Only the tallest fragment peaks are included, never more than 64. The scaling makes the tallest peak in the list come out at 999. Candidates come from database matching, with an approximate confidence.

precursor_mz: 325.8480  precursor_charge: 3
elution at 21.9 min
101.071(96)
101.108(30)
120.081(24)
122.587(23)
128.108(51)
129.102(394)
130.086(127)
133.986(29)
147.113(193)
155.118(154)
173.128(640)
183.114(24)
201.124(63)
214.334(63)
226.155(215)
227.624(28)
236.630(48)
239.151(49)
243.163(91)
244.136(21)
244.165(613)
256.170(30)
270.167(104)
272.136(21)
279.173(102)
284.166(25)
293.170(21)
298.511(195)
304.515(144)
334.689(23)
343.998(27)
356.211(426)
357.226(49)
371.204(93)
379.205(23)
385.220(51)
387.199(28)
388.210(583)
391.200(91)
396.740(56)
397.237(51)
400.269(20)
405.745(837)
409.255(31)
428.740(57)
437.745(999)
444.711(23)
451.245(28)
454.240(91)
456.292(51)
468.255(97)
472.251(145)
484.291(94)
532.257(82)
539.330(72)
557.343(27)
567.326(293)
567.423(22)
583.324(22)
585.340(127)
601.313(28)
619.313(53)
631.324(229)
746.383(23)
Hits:
#1 TVRDLM[Oxidation]PK (good)
#2 SIRDLM[Oxidation]PK (speculative)
More than one peptide fits the precursor and some of the fragments.
Mods: oxidation on M6
Formula: C41H74N12O13S
Calculated mass: 974.5219 Da
Explained intensity: 79%
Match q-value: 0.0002
Source protein: Dynamin-1 (Dnm1, P39053)
Location: 676-683
Order taken from the database: none
Annotated peaks, taking the likeliest candidate: y1 = 147.113 | y2 = 244.165 | y2++ = 122.587 | y3 = 391.200 | y5 = 619.313 | y6++ = 388.210 | y7++ = 437.745 | b2 = 201.124 | b3 = 357.226 | b4 = 472.251 | b4++ = 236.630 | b5 = 585.340 | b5++ = 293.170 | y1-H2O = 129.102 | y1-NH3 = 130.086 | y2-H2O = 226.155 | y4-NH3++ = 244.136 | y6-CH4SO++ = 356.211 | y6-H2O++ = 379.205 | y7-CH4SO++ = 405.745 | y7-H2O++ = 428.740 | b2-H2O = 183.114 | b4-H2O = 454.240 | b4-H2O++ = 227.624 | b5-H2O = 567.326 | b5-H2O++ = 284.166 | a2 = 173.128 | a5 = 557.343 | precursor-CH4SO+++ = 304.515 | RD internal = 272.136 | VRD internal = 371.204 | RDL internal = 385.220 | VRDL internal = 484.291 | RDLM[Oxidation] internal = 532.257 | imm K = 101.108

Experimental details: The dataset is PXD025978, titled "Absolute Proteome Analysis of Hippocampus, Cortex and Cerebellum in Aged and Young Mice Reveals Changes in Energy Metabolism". The biological material was derived from Mus musculus. Experimental condition: strain: C57BL/10J; extract: SDS lysate, MED FASP LysC and trypsin digest. Protein digestion was performed with trypsin. Data were collected with HCD fragmentation on Q Exactive HF.